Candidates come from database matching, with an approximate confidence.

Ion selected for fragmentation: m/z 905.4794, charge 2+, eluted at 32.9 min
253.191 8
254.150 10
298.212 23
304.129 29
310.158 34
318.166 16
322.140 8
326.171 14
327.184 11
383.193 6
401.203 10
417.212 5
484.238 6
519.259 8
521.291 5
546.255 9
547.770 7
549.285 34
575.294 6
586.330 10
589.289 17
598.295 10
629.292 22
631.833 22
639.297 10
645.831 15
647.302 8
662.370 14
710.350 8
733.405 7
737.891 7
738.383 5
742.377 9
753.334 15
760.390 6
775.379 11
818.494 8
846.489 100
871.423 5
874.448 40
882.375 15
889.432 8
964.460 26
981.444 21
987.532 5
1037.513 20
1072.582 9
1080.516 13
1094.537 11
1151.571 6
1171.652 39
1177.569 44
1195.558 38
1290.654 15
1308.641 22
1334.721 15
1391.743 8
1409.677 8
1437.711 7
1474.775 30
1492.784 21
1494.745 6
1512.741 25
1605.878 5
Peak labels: 318.166: y3 +IEG | 639.297: y6 +YGT | 964.460: y9 +PEV | 1512.741: y12 +PPK[Biotin] | 298.212: b3 +IAL | 846.489: b6 +PPK[Biotin] | 1072.582: b8 +PE | 1171.652: b9 +V | 586.330: b9²⁺ | 1334.721: b10 +Y | 1391.743: b11 +G | 1492.784: b12 +T | 1605.878: b13 +I | 401.203: y4-H2O | 1474.775: b12-H2O | 737.891: b12-H2O²⁺ | 738.383: b12-NH3²⁺ | 818.494: a6 | 304.129: YGT-H2O internal | 322.140: YGT internal | 326.171: PEV internal | 546.255: PEVYG internal | 549.285: PPK[Biotin] internal | 647.302: PEVYGT internal | 662.370: LPPK[Biotin] internal | 775.379: PPK[Biotin]PE internal | 874.448: PPK[Biotin]PEV internal
Interpretation: IALPPK[Biotin]PEVYGTIEG (90%)
Modifications: biotinylation on K6; Elemental formula: C84H132N18O24S; Theoretical neutral mass: 1808.9383 Da; Mass error: +3.3 ppm; Bond coverage: 8 of 14; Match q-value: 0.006; Protein match: NADH-quinone oxidoreductase subunit D (nuoD, Q1D8S7); Neutral mass: 1808.944 Da

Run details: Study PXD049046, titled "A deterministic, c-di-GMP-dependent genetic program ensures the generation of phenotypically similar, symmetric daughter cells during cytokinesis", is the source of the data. Organism: Myxococcus xanthus. Experimental condition: material: cells; treatment: biotin 100 µM and cephalexin 35 µg/ml; time: 4 h; medium: 1% CTT liquid medium; extract: streptavidin enrichment of biotinylated proteins, on-bead tryptic digest. The protein sample was treated with trypsin for digestion. These are HCD spectra acquired on Orbitrap Exploris 480.